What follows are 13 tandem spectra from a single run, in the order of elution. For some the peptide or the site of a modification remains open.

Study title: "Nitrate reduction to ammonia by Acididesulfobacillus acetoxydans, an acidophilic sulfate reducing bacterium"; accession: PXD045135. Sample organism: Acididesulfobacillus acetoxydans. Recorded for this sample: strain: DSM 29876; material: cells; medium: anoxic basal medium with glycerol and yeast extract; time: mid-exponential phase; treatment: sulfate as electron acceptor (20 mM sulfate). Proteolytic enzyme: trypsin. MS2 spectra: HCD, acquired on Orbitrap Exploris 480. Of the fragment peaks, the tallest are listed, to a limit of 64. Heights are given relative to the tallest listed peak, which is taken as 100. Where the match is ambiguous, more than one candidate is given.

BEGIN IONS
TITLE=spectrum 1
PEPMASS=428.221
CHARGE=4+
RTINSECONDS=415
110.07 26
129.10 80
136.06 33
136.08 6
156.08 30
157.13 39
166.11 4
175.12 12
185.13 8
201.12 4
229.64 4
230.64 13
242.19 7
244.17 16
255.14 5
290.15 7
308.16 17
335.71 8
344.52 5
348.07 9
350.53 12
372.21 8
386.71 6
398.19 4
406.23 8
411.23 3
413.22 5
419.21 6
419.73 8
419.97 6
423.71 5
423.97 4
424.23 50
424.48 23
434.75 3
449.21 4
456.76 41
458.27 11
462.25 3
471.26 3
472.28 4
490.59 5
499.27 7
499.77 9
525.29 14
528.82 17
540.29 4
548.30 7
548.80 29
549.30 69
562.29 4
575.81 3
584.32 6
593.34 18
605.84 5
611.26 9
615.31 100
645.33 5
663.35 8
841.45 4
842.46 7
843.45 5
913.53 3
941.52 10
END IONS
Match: ELKETADKYGDERR [90%]
Calculated mass: 1708.8380 Da
Measured neutral mass: 1708.855 Da
Residues the ladder does not order: E1-K8, Y9-D11
Matched peaks:
| m/z | ion |
|---|---|
| 136.08 | Y immonium |
| 166.11 | y2++ |
| 175.12 | y1 |
| 230.64 | y3++ |
| 398.19 | y6++ |
| 423.71 | precursor-H2O++++ |
| 423.97 | precursor-H2O++++ 13C |

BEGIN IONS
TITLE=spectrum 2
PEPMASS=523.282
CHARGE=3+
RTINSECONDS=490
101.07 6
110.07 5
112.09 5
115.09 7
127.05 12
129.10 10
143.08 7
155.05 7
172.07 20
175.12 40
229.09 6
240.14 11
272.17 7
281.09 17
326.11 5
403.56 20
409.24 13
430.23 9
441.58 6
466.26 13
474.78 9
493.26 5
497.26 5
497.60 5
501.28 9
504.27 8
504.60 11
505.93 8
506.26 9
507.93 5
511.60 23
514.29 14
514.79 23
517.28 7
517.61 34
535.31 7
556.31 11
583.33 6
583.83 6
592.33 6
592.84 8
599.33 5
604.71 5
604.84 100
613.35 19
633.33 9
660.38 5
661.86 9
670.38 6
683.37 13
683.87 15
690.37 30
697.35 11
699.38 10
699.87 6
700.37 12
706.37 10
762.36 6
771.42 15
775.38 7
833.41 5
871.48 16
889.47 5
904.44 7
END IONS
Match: GNGNPYNRGPRPLR [90%]
Calculated mass: 1566.8128 Da
Measured neutral mass: 1566.824 Da
Residues the ladder does not order: P5-L13
Matched peaks:
| m/z | ion |
|---|---|
| 112.09 | R-NH3 immonium |
| 155.05 | b2-NH3 |
| 172.07 | b2 |
| 175.12 | y1 |
| 229.09 | b3 |
| 326.11 | b4-NH3 |
| 466.26 | y12+++ |
| 474.78 | y8-NH3++ |
| 504.27 | y13+++ |
| 504.60 | y13+++ 13C |
| 517.28 | precursor-H2O+++ |
| 517.61 | precursor-NH3+++ |
| 556.31 | y9-NH3++ |
| 604.84 | y10-NH3++ |
| 613.35 | y10++ |
| 661.86 | y11-NH3++ |
| 670.38 | y11++ |
| 690.37 | y12-NH3++ |
| 697.35 | b13++ |

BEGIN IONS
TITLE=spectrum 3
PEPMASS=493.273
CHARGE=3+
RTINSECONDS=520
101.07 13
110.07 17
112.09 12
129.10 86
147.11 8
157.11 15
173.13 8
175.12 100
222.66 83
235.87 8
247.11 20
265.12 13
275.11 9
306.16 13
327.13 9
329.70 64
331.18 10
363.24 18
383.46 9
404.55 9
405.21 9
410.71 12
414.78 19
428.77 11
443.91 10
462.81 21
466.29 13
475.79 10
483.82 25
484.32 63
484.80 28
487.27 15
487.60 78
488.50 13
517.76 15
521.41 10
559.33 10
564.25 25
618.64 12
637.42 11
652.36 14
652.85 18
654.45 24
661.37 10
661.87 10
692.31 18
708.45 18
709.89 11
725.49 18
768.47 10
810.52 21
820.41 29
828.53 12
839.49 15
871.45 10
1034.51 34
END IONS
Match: RLSHPGGDVDLRR [90%]
Calculated mass: 1476.7910 Da
Measured neutral mass: 1476.797 Da
Residues the ladder does not order: L2-D8, L11-R12
Matched peaks:
| m/z | ion |
|---|---|
| 110.07 | H immonium |
| 112.09 | R-NH3 immonium |
| 157.11 | y1-H2O |
| 175.12 | y1 |
| 222.66 | y3++ |
| 327.13 | internal-PGGD |
| 329.70 | y5++ |
| 410.71 | b8++ |
| 487.27 | precursor-H2O+++ |
| 487.60 | precursor-NH3+++ |
| 517.76 | b10++ |
| 559.33 | y4 |
| 652.36 | b12++ |
| 652.85 | y12-NH3++ |
| 661.37 | y12++ |
| 661.87 | y12++ 13C |
| 820.41 | b8 |
| 1034.51 | b10 |

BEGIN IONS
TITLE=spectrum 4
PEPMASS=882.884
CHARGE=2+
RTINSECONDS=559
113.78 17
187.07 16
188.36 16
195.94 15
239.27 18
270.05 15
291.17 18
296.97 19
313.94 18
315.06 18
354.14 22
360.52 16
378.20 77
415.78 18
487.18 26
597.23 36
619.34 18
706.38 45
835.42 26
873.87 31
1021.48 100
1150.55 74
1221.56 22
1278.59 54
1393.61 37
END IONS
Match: AGGGEDGAEGEESGAISGSK [90%]
Calculated mass: 1763.7446 Da
Measured neutral mass: 1763.753 Da
Residues the ladder does not order: A1-E5, A8-E9, G10-E11, G14-I16, G18-K20
Matched peaks:
| m/z | ion |
|---|---|
| 187.07 | internal-GE |
| 291.17 | y3 |
| 354.14 | b5-H2O |
| 378.20 | y4 |
| 487.18 | b6 |
| 597.23 | b8-H2O |
| 619.34 | y7 |
| 706.38 | y8 |
| 835.42 | y9 |
| 873.87 | precursor-H2O++ |
| 1021.48 | y11 |
| 1221.56 | y13 |
| 1278.59 | y14 |
| 1393.61 | y15 |

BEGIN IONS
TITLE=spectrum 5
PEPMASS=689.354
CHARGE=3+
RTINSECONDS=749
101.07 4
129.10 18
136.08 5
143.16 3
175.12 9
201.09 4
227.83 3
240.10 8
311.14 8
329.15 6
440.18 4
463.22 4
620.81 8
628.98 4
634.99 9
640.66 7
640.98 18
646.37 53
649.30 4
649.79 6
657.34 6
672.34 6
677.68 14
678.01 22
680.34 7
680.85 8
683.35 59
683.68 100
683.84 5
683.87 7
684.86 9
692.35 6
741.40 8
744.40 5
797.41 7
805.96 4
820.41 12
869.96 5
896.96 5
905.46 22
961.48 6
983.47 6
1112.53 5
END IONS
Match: QQAEQIKKEYQEEMRK [90%]
Calculated mass: 2065.0262 Da
Measured neutral mass: 2065.040 Da
Residues the ladder does not order: E4-Q5, K8-E9, E12-K16
Matched peaks:
| m/z | ion |
|---|---|
| 101.07 | a1 |
| 129.10 | y1-H2O |
| 136.08 | Y immonium |
| 201.09 | internal-AE |
| 240.10 | b2-NH3 |
| 311.14 | b3-NH3 |
| 329.15 | internal-QAE |
| 440.18 | b4-NH3 |
| 620.81 | y9++ |
| 680.34 | b6-H2O |
| 683.35 | precursor-H2O+++ |
| 683.68 | precursor-NH3+++ |
| 684.86 | y10++ |
| 692.35 | y5 |
| 741.40 | y11++ |
| 820.41 | y6 |
| 869.96 | y13++ |
| 896.96 | y14-NH3++ |
| 905.46 | y14++ |
| 983.47 | y7 |

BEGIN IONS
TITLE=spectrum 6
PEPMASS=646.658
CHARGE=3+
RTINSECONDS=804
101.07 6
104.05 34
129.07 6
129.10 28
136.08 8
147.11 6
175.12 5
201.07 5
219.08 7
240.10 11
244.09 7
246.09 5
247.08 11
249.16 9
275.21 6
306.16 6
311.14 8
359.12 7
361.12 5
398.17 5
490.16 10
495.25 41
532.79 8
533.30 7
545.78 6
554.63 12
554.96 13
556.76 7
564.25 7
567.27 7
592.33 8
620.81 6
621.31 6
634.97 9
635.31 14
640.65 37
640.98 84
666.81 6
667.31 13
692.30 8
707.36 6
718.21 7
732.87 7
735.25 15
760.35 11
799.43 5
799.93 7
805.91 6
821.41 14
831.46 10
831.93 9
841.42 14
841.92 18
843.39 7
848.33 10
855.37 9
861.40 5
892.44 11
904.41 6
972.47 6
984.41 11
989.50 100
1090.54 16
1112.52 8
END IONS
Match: QQAEQIKKEYQEEMR [99%]
Calculated mass: 1936.9313 Da
Measured neutral mass: 1936.952 Da
Residues the ladder does not order: E4-I6
Matched peaks:
| m/z | ion |
|---|---|
| 101.07 | a1 |
| 104.05 | M immonium |
| 136.08 | Y immonium |
| 175.12 | y1 |
| 240.10 | b2-NH3 |
| 306.16 | y2 |
| 311.14 | b3-NH3 |
| 533.30 | b9-H2O++ |
| 556.76 | y8++ |
| 564.25 | y4 |
| 567.27 | b5-H2O |
| 620.81 | y9++ |
| 621.31 | y9++ 13C |
| 640.65 | precursor-H2O+++ |
| 640.98 | precursor-NH3+++ |
| 692.30 | y5 |
| 732.87 | y11-NH3++ |
| 805.91 | y12++ |
| 841.42 | y13++ |
| 841.92 | y13++ 13C |
| 855.37 | y6 |
| 984.41 | y7 |
| 1112.52 | y8 |
Probable second peptide in the scan: MDNEMNLTPANDTSEKK [z=3] - y1 147.11, b2 247.08, y2 275.21, b3 361.12, b4 490.16, y5 592.33, y6 707.36, b6 735.25, y7 821.41, b7 848.33, y8 892.44, y9 989.50, y10 1090.54

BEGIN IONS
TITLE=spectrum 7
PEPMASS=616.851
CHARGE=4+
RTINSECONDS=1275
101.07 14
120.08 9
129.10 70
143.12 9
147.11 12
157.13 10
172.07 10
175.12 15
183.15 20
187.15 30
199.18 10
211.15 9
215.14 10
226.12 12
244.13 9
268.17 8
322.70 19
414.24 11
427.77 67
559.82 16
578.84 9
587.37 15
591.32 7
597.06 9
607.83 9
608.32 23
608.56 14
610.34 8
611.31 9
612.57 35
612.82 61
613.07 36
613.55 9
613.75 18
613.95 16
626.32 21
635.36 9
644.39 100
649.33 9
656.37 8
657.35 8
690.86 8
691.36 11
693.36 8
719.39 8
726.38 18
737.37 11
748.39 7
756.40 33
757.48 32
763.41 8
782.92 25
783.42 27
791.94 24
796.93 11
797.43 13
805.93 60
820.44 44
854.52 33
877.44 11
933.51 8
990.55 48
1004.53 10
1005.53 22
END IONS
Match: TLDQLRDKGQLADGVPLGGGGKLR [90%]
Calculated mass: 2463.3558 Da
Measured neutral mass: 2463.375 Da
Residues the ladder does not order: T1-L2, D3-G14, P16-L17, G19-L23
Matched peaks:
| m/z | ion |
|---|---|
| 101.07 | Q immonium |
| 172.07 | internal-GGG |
| 175.12 | y1 |
| 187.15 | a2 |
| 215.14 | b2 |
| 268.17 | internal-PLG |
| 322.70 | y7++ |
| 427.77 | y9++ |
| 587.37 | y6 |
| 644.39 | y7 |
| 756.40 | b14++ |
| 796.93 | b15-H2O++ |
| 797.43 | b15-NH3++ |
| 805.93 | b15++ |
| 854.52 | y9 |
Probable second peptide in the scan: DKGIGQVVFDR [z=2] - b2 244.13, b4 414.24, y5 635.36, y7 820.44, y9 990.55

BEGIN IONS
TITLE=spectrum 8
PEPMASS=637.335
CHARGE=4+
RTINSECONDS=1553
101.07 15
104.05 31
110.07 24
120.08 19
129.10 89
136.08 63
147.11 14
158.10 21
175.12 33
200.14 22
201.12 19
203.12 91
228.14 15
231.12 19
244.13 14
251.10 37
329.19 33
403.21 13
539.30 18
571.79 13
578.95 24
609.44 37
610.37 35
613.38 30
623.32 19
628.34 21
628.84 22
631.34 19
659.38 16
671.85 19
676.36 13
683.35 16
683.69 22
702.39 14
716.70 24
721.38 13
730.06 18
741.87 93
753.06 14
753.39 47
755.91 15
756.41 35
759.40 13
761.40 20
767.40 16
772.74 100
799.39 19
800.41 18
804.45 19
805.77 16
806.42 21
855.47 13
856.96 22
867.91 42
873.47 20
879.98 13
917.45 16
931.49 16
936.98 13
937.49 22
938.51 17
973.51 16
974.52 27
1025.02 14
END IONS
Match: MVGATTLDEYRKHIEKDAALER [90%]
Calculated mass: 2545.2959 Da
Measured neutral mass: 2545.311 Da
Residues the ladder does not order: G3-A4, T5-K12, H13-I14, E15-E21
Matched peaks:
| m/z | ion |
|---|---|
| 104.05 | M immonium |
| 110.07 | H immonium |
| 136.08 | Y immonium |
| 175.12 | y1 |
| 203.12 | a2 |
| 228.14 | internal-VGA |
| 231.12 | b2 |
| 683.35 | b12++ |
| 730.06 | y18+++ |
| 772.74 | y20+++ |
| 805.77 | y21+++ |
| 931.49 | y8 |

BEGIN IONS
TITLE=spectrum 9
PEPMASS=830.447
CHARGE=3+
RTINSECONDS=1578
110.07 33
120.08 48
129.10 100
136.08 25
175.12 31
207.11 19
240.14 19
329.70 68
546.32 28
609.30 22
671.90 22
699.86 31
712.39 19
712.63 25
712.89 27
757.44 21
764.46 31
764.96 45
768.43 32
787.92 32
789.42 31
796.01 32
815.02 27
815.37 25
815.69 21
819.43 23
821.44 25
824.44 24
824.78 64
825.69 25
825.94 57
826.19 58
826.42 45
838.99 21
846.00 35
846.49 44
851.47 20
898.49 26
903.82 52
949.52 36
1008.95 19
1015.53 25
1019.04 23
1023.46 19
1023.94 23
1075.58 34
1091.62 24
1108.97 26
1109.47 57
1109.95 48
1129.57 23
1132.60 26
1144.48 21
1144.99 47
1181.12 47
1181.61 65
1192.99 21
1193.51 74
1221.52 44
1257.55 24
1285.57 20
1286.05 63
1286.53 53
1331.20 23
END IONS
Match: KPDLPDRGLVPTAGGPEPQLEFR [90%]
Calculated mass: 2488.3074 Da
Measured neutral mass: 2488.319 Da
Residues the ladder does not order: D3-V10, P11-A13, P16-E17, P18-F22
Matched peaks:
| m/z | ion |
|---|---|
| 120.08 | F immonium |
| 175.12 | y1 |
| 546.32 | b10++ |
| 699.86 | y13++ |
| 789.42 | y6 |
| 824.44 | precursor-H2O+++ |
| 824.78 | precursor-NH3+++ |
| 825.94 | y16-NH3++ |
| 1015.53 | y8 |
| 1075.58 | b21-H2O++ |
| 1091.62 | b10 |
| 1129.57 | y10 |
| 1132.60 | y21++ |
| 1181.12 | y22++ |

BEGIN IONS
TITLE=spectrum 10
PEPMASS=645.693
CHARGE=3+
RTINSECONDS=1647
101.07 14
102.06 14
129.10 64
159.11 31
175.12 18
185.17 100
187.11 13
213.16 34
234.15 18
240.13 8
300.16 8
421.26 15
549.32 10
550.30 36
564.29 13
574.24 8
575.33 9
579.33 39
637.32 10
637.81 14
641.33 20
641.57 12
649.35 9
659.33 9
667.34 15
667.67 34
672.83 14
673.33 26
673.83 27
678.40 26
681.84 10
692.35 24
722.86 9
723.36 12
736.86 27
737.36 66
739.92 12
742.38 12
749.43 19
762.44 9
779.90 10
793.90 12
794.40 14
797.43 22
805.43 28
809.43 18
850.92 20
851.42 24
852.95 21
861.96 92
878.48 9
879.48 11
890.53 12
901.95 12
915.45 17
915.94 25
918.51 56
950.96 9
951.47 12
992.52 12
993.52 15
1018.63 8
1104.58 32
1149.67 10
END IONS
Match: VLEDSEIMKKISSLQKS [99%]
Calculated mass: 1934.0394 Da
Measured neutral mass: 1934.057 Da
Residues the ladder does not order: V1-L2, S5-I7, S12-Q15, K16-S17
Matched peaks:
| m/z | ion |
|---|---|
| 101.07 | Q immonium |
| 102.06 | E immonium |
| 185.17 | a2 |
| 213.16 | b2 |
| 234.15 | y2 |
| 649.35 | y6 |
| 739.92 | y13++ |
| 762.44 | y7 |
| 797.43 | y14++ |
| 852.95 | y15-H2O++ |
| 861.96 | y15++ |
| 890.53 | y8 |
| 1018.63 | y9 |
| 1149.67 | y10 |
Probable second peptide in the scan: PIRPDERDYMAQINEAKEFVR [z=4] - y1 175.12, y3 421.26, y4 550.30, b5 579.33, y5 678.40, y6 749.43, y8 992.52

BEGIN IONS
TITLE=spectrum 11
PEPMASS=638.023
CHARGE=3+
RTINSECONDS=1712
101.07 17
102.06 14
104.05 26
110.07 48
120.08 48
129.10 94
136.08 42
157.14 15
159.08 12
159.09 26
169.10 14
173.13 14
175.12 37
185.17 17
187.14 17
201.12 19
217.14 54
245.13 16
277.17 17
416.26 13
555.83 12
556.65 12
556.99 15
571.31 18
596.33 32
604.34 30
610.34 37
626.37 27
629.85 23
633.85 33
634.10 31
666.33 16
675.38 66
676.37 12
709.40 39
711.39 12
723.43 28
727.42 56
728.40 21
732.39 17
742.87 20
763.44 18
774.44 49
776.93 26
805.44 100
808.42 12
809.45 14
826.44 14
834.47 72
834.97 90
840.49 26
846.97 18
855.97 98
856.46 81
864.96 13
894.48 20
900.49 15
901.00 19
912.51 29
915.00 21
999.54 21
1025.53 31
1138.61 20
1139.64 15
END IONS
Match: MLPMRDIPALVAETKAR [90%]
Calculated mass: 1911.0434 Da
Measured neutral mass: 1911.047 Da
Residues the ladder does not order: M1-L2, P3-A9, E13-A16
Matched peaks:
| m/z | ion |
|---|---|
| 102.06 | E immonium |
| 104.05 | M immonium |
| 175.12 | y1 |
| 217.14 | a2 |
| 245.13 | b2 |
| 556.65 | y15+++ |
| 556.99 | y15+++ 13C |
| 604.34 | y5 |
| 610.34 | b11-H2O++ |
| 633.85 | y12-NH3++ |
| 675.38 | y6 |
| 774.44 | y7 |
| 776.93 | y14-H2O++ |
| 834.47 | y15++ |
| 834.97 | y15++ 13C |
| 1025.53 | b9 |
| 1138.61 | b10 |

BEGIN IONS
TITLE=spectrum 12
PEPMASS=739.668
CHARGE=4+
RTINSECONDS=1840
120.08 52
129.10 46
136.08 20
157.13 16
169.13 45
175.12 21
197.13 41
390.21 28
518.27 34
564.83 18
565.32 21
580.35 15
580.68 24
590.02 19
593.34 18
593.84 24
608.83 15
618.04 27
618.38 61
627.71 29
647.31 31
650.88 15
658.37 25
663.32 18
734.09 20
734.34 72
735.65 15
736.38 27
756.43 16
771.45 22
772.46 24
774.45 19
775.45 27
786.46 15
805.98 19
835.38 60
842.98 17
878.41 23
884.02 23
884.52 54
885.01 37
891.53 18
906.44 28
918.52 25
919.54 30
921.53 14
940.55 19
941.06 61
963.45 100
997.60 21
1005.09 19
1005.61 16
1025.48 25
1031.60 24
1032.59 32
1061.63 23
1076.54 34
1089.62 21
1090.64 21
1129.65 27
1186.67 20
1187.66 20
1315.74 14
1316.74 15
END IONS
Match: PVTLVKERFPSKVGEVILGATSEQGGTR [90%]
Calculated mass: 2954.6189 Da
Measured neutral mass: 2954.643 Da
Residues the ladder does not order: P1-V2, T3-V16, G25-T27
Matched peaks:
| m/z | ion |
|---|---|
| 120.08 | F immonium |
| 169.13 | a2 |
| 175.12 | y1 |
| 197.13 | b2 |
| 390.21 | y4 |
| 518.27 | y5 |
| 647.31 | y6 |
| 734.34 | y7 |
| 835.38 | y8 |
| 884.02 | b16++ |
| 906.44 | y9 |
| 940.55 | b17++ |
| 963.45 | y10 |
| 1076.54 | y11 |

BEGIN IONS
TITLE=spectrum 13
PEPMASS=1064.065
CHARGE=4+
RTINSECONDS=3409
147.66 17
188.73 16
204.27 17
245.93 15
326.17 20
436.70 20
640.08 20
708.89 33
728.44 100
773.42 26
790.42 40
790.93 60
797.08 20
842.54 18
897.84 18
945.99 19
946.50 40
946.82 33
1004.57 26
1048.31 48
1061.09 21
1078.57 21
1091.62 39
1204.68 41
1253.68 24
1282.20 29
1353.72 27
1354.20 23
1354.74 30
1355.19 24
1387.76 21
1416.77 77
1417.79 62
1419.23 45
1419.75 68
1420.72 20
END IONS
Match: RRPEPKPNSEQFIPVDM(ox)VITAVGQMPDLSYLPLTLER [45%]; else RRPEPKPNSEQFIPVDMVITAVGQM(ox)PDLSYLPLTLER [15%]
Measured neutral mass: 4252.231 Da
Matched peaks, assuming the first:
| m/z | ion |
|---|---|
| 326.17 | internal-PDL |
| 708.89 | y12++ |
| 728.44 | y6 |
| 790.42 | b13++ |
| 790.93 | b13++ 13C |
| 945.99 | b16++ |
| 946.50 | b25+++ |
| 1004.57 | y8 |
| 1091.62 | y9 |
| 1204.68 | y10 |
| 1353.72 | b24++ |
| 1416.77 | y12 |
| 1419.23 | b25++ |